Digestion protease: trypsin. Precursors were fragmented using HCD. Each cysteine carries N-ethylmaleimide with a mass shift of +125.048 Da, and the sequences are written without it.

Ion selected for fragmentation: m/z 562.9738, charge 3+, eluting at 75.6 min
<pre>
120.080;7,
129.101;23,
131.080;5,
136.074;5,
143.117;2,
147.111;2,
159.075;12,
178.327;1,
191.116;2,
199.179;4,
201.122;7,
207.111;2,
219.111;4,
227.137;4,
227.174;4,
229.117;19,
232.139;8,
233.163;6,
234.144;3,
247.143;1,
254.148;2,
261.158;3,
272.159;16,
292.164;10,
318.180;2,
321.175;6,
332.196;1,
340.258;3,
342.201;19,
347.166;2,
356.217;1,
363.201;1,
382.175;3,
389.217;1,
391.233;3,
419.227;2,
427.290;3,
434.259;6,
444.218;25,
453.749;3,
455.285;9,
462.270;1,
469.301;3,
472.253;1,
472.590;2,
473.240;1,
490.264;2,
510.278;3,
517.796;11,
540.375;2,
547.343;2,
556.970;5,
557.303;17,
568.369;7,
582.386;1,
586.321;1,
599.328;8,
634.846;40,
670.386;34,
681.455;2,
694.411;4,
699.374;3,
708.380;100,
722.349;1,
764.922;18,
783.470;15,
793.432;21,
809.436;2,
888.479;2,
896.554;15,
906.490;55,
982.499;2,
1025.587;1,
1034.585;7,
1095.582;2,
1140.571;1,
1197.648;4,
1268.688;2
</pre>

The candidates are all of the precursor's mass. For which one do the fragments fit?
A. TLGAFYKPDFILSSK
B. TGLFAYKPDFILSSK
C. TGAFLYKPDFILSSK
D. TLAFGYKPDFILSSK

B - TGLFAYKPDFILSSK.

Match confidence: 0.99
Fragment assignments: 147.111: y(1), 234.144: y(2), 321.175: y(3), 434.259: y(4), 547.343: y(5), 694.411: y(6), 809.436: y(7), 906.490: y(8), 453.749: y(8)²⁺, 1034.585: y(9), 517.796: y(9)²⁺, 1197.648: y(10), 599.328: y(10)²⁺, 1268.688: y(11), 634.846: y(11)²⁺, 708.380: y(12)²⁺, 472.590: y(12)³⁺, 764.922: y(13)²⁺, 793.432: y(14)²⁺, 159.075: b(2), 272.159: b(3), 419.227: b(4), 490.264: b(5), 1140.571: b(10), 129.101: y(1)-H2O, 888.479: y(8)-H2O, 699.374: y(12)-H2O²⁺, 254.148: b(3)-H2O, 472.253: b(5)-H2O, 131.080: a(2), 391.233: a(4), 462.270: a(5), 556.970: precursor-H2O³⁺, 557.303: precursor-NH3³⁺, 191.116: int(FA-CO), 199.179: int(IL-CO), 201.122: int(LS), 219.111: int(FA), 227.174: int(IL), 233.163: int(LF-CO), 261.158: int(LF), 292.164: int(YK), 318.180: int(GLF), 332.196: int(LFA), 363.201: int(AYK), 382.175: int(FAY), 389.217: int(YKP), 473.240: int(PDFI), 586.321: int(PDFIL), 120.080: imm. F, 136.074: imm. Y
Likely co-fragmented peptide: VELILIPDGR, 2+, precursor 562.84. Ions: 229.117: b(2), 232.139: y(2), 342.201: b(3), 347.166: y(3), 444.218: y(4), 455.285: b(4), 568.369: b(5), 670.386: y(6), 681.455: b(6), 783.470: y(7), 896.554: y(8)